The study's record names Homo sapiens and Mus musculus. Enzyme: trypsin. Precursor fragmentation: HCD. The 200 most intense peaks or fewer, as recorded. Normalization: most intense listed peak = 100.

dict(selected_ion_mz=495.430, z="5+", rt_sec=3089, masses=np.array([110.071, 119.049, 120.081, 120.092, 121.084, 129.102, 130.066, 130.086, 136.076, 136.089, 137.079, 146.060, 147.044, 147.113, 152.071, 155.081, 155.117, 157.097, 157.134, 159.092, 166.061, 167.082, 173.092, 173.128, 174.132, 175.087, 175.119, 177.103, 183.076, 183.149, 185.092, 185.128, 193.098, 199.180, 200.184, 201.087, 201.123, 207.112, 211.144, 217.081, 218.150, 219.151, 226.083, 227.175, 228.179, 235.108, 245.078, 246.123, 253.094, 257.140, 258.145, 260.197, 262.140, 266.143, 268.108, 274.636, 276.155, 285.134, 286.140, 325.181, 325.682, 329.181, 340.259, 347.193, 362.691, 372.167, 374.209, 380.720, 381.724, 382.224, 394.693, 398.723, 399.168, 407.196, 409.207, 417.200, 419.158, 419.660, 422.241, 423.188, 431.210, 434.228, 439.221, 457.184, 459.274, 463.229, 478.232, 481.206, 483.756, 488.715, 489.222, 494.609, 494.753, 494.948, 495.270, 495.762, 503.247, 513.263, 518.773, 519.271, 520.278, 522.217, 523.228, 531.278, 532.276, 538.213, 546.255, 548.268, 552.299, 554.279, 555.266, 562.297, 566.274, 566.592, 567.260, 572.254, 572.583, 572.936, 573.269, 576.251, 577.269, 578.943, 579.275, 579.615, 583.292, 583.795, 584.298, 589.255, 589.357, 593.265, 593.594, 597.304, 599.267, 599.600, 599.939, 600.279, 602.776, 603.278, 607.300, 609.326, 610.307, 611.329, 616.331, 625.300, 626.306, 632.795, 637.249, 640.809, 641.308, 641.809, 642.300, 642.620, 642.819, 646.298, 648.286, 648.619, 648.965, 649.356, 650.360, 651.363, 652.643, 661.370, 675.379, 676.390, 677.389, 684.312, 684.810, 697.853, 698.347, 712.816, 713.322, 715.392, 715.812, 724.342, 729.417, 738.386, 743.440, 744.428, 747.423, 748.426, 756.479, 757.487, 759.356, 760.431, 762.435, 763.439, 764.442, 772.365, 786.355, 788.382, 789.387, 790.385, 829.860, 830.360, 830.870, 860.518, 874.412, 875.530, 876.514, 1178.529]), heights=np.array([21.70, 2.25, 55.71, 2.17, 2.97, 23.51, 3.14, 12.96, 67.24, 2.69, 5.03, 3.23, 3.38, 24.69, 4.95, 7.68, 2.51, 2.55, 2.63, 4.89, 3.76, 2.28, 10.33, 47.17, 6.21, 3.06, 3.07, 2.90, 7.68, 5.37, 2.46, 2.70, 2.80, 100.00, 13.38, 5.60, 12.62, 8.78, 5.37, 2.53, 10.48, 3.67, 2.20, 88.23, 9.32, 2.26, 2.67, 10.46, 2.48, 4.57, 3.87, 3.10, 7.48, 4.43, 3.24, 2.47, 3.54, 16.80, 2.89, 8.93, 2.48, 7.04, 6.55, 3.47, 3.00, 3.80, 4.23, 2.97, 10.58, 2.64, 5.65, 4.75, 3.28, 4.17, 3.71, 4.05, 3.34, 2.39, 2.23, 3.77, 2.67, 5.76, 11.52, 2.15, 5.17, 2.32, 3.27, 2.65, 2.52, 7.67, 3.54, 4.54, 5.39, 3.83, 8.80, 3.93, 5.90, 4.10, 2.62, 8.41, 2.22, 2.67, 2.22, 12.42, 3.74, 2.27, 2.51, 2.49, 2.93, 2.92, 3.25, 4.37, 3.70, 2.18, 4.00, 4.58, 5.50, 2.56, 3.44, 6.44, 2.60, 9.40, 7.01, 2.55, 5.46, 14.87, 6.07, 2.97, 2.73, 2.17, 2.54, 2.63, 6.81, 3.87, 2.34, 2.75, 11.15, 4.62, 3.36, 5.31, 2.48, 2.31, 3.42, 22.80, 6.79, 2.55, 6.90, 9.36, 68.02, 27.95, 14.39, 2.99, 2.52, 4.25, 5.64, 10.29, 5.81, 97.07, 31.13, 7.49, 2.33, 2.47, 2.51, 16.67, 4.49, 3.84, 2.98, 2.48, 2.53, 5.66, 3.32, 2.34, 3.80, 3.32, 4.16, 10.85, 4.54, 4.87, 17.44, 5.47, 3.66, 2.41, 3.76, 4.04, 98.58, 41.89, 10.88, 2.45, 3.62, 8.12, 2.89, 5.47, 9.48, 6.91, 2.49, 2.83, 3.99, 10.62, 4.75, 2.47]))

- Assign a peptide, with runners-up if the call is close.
  FHSFGYAARDFYHDLDPSEAK, 99%

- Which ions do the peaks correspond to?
  immonium H (110.071), immonium F (120.081), immonium F+i (121.084), y1-H2O (129.102), y1-NH3 (130.086), immonium Y (136.076), immonium Y+i (137.079), y1 (147.113), y2-NH3 (201.123), y2 (218.150), y2+i (219.151), a2 (257.140), y5^2 (266.143), b2 (285.134), b2+i (286.140), y3-H2O (329.181), y3 (347.193), b3 (372.167), y4-NH3 (417.200), y4 (434.228), internal HDLD (481.206), y5-H2O (513.263), y5 (531.278), y5+i (532.276), y14^3 (555.266), b14^3 (572.254), b14^3+i (572.583), b5 (576.251), y15^3 (578.943), y15^3+i (579.275), y15^3+2i (579.615), y6 (646.298), b16^3 (648.286), b16^3+i (648.619), y8 (874.412)
Further peaks fit a co-eluting peptide: KYDAFLASESLIK (3+), giving y2 (260.197), b4 (478.232), y5 (589.357), b5 (625.300), y6 (676.390), b6 (738.386), y7 (747.423)